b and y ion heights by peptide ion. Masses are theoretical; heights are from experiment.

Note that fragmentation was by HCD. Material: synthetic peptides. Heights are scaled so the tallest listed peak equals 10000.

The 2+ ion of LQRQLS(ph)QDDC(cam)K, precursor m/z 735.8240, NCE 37
    pic 147.113 / 2900 (y1)
    pic 242.150 / 700 (b2)
    pic 307.143 / 10000 (y2)
    pic 398.251 / 2200 (b3)
    pic 422.170 / 2300 (y3)
    pic 526.310 / 1500 (b4)
    pic 537.197 / 600 (y4)
    pic 639.394 / 1700 (b5)

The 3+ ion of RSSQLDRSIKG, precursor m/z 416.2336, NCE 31
    pic 204.134 / 1936 (y2)
    pic 244.140 / 484 (b2)
    pic 280.679 / 484 (y5^2)
    pic 331.172 / 968 (b3)
    pic 422.225 / 2903 (b7^2)
    pic 459.231 / 3225 (b4)
    pic 465.741 / 10000 (b8^2)
    pic 522.283 / 8711 (b9^2)
    pic 572.315 / 323 (b5)
    pic 586.331 / 1129 (b10^2)
    pic 675.378 / 806 (y6)
    pic 687.342 / 1290 (b6)
    pic 788.462 / 645 (y7)
    pic 1090.585 / 161 (y10)

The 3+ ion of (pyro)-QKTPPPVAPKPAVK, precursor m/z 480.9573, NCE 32
    pic 147.113 / 3201 (y1)
    pic 240.134 / 4800 (b2)
    pic 246.181 / 500 (y2)
    pic 268.147 / 700 (b5^2)
    pic 316.674 / 1400 (b6^2)
    pic 320.213 / 1500 (y6^2)
    pic 341.182 / 3101 (b3)
    pic 355.732 / 1300 (y7^2)
    pic 414.271 / 5000 (y4)
    pic 438.235 / 1500 (b4)
    pic 453.792 / 1899 (y9^2)
    pic 502.319 / 10000 (y10^2)
    pic 535.287 / 2400 (b5)
    pic 542.366 / 700 (y5)
    pic 550.845 / 6699 (y11^2)
    pic 601.369 / 700 (y12^2)
    pic 632.340 / 1000 (b6)
    pic 639.419 / 4700 (y6)
    pic 710.456 / 2800 (y7)
    pic 731.409 / 1200 (b7)
    pic 802.446 / 300 (b8)
    pic 809.524 / 800 (y8)
    pic 906.577 / 2400 (y9)
    pic 1003.630 / 2000 (y10)

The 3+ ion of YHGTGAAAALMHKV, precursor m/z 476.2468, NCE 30
    pic 118.086 / 6401 (y1)
    pic 246.181 / 5000 (y2)
    pic 301.130 / 5298 (b2)
    pic 314.186 / 2700 (y5^2)
    pic 349.705 / 3101 (y6^2)
    pic 365.169 / 2500 (b8^2)
    pic 383.240 / 5400 (y3)
    pic 385.223 / 2600 (y7^2)
    pic 514.281 / 7900 (y4)
    pic 563.805 / 3101 (y12^2)
    pic 587.257 / 7798 (b6)
    pic 627.365 / 5000 (y5)
    pic 658.294 / 10000 (b7)
    pic 698.402 / 7598 (y6)
    pic 729.331 / 5400 (b8)
    pic 769.439 / 2900 (y7)
    pic 800.369 / 3701 (b9)

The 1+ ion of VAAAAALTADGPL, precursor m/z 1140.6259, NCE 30
    pic 171.113 / 600 (b2)
    pic 229.155 / 2600 (y2)
    pic 242.150 / 1500 (b3)
    pic 286.176 / 2000 (y3)
    pic 313.187 / 3000 (b4)
    pic 384.224 / 6201 (b5)
    pic 401.203 / 1801 (y4)
    pic 455.261 / 10000 (b6)
    pic 472.240 / 900 (y5)
    pic 568.345 / 3601 (b7)
    pic 573.288 / 1600 (y6)
    pic 669.393 / 1899 (b8)
    pic 686.372 / 900 (y7)

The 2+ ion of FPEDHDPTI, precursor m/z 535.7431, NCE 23
    pic 132.102 / 2400 (y1)
    pic 233.150 / 1200 (y2)
    pic 245.128 / 800 (b2)
    pic 330.202 / 3999 (y3)
    pic 371.146 / 400 (b6^2)
    pic 419.672 / 1200 (b7^2)
    pic 445.229 / 800 (y4)
    pic 462.209 / 10000 (y8^2)
    pic 470.196 / 8799 (b8^2)
    pic 626.257 / 800 (b5)
    pic 741.284 / 6001 (b6)
    pic 826.358 / 2800 (y7)
    pic 838.337 / 800 (b7)
    pic 923.411 / 2000 (y8)
    pic 939.384 / 2800 (b8)

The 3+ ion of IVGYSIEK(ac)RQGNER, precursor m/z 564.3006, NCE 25
    pic 213.160 / 800 (b2)
    pic 270.181 / 100 (b3)
    pic 465.249 / 100 (y7^2)
    pic 529.771 / 100 (y8^2)
    pic 586.313 / 200 (y9^2)
    pic 629.829 / 800 (y10^2)
    pic 711.360 / 400 (y11^2)
    pic 739.871 / 10000 (y12^2)
    pic 789.405 / 1600 (y13^2)

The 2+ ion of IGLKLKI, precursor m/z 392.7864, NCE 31
    pic 132.102 / 2800 (y1)
    pic 171.113 / 2000 (b2)
    pic 260.197 / 3301 (y2)
    pic 336.244 / 2200 (y6^2)
    pic 373.281 / 1899 (y3)
    pic 412.292 / 7900 (b4)
    pic 501.376 / 2100 (y4)
    pic 525.376 / 1400 (b5)
    pic 614.460 / 900 (y5)
    pic 653.471 / 700 (b6)
    pic 671.481 / 10000 (y6)

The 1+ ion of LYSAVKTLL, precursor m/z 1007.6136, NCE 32
    pic 245.186 / 341 (y2)
    pic 277.155 / 4319 (b2)
    pic 346.234 / 341 (y3)
    pic 364.187 / 4773 (b3)
    pic 435.224 / 6250 (b4)
    pic 474.329 / 8750 (y4)
    pic 534.292 / 4773 (b5)
    pic 573.397 / 1932 (y5)
    pic 644.434 / 341 (y6)
    pic 662.387 / 1591 (b6)
    pic 731.466 / 909 (y7)
    pic 763.435 / 10000 (b7)
    pic 876.519 / 4319 (b8)
    pic 894.529 / 682 (y8)

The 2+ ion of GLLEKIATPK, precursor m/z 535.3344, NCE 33
    pic 147.113 / 2273 (y1)
    pic 171.113 / 3940 (b2)
    pic 244.166 / 10000 (y2)
    pic 284.197 / 3030 (b3)
    pic 329.218 / 454 (y6^2)
    pic 345.213 / 2273 (y3)
    pic 393.740 / 757 (y7^2)
    pic 413.239 / 1364 (b4)
    pic 416.250 / 1515 (y4)
    pic 450.282 / 6362 (y8^2)
    pic 506.824 / 1212 (y9^2)
    pic 529.334 / 3484 (y5)
    pic 541.334 / 454 (b5)
    pic 654.419 / 1515 (b6)
    pic 657.429 / 6060 (y6)
    pic 725.456 / 1666 (b7)
    pic 786.472 / 8032 (y7)
    pic 826.503 / 2727 (b8)
    pic 899.556 / 5757 (y8)

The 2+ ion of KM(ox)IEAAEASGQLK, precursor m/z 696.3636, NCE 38
    pic 147.113 / 9255 (y1)
    pic 260.197 / 9499 (y2)
    pic 276.138 / 6752 (b2)
    pic 388.255 / 2251 (y3)
    pic 389.222 / 1500 (b3)
    pic 395.194 / 1751 (b7^2)
    pic 430.713 / 500 (b8^2)
    pic 445.277 / 9005 (y4)
    pic 518.264 / 1000 (b4)
    pic 532.309 / 9750 (y5)
    pic 589.301 / 1500 (b5)
    pic 603.346 / 10000 (y6)
    pic 660.339 / 2251 (b6)
    pic 732.389 / 5501 (y7)
    pic 789.381 / 2750 (b7)
    pic 803.426 / 7002 (y8)
    pic 860.418 / 1500 (b8)
    pic 874.463 / 10000 (y9)
    pic 947.450 / 500 (b9)
    pic 1003.505 / 8504 (y10)
    pic 1116.589 / 7753 (y11)
    pic 1132.530 / 750 (b11)
    pic 1263.625 / 750 (y12)

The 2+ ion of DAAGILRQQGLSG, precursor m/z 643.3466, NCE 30
    pic 163.071 / 10000 (y2)
    pic 187.071 / 800 (b2)
    pic 258.108 / 1000 (b3)
    pic 276.155 / 900 (y3)
    pic 315.130 / 1000 (b4)
    pic 333.177 / 700 (y4)
    pic 428.214 / 1200 (b5)
    pic 461.235 / 900 (y5)
    pic 505.773 / 5298 (b10^2)
    pic 541.298 / 1000 (b6)
    pic 562.315 / 900 (b11^2)
    pic 605.831 / 900 (b12^2)
    pic 697.399 / 1899 (b7)
    pic 745.395 / 3999 (y7)
    pic 825.458 / 2200 (b8)
    pic 858.479 / 1700 (y8)
    pic 953.516 / 4399 (b9)
    pic 1010.538 / 7998 (b10)
    pic 1123.622 / 4800 (b11)